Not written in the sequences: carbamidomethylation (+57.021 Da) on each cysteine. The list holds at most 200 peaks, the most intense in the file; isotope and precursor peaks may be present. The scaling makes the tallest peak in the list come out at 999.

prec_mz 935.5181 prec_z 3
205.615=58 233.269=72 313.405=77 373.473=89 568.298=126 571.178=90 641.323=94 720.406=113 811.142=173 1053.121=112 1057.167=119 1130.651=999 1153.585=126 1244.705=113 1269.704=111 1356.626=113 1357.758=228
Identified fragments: 720.41: y6, 1130.65: y10, 1153.59: b11-H2O, 1244.71: y11, 1357.76: y12
Candidate: IILHSANFSTSYILNPSLLGDILFR
Confidence: weak, 60%
Competing matches: n/a

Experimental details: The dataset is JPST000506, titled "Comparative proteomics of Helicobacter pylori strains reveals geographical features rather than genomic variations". The sample: organism: Helicobacter pylori. Enzyme: trypsin.